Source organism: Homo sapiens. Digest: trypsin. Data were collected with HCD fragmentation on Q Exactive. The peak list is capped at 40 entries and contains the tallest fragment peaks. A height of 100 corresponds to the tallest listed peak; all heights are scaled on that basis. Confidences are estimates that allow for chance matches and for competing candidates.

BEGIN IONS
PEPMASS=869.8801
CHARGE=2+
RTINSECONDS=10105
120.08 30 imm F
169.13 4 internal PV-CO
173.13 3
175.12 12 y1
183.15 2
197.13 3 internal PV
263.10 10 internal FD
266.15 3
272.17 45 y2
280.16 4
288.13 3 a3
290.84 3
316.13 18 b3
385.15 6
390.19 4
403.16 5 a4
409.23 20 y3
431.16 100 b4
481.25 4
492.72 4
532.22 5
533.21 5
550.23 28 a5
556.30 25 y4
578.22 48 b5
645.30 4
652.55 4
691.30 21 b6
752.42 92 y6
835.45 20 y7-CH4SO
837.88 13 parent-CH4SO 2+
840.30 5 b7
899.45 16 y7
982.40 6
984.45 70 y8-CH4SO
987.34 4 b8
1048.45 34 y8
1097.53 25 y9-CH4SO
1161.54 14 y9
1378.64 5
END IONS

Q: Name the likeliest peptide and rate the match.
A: [-17.0265]-QGFDFLC[+45.9877]M[+15.9949]PVFHPR [0.99]

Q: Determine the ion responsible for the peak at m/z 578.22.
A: The peak at m/z 578.22 is b5: the first 5 residues (QGFDF), charge 1+.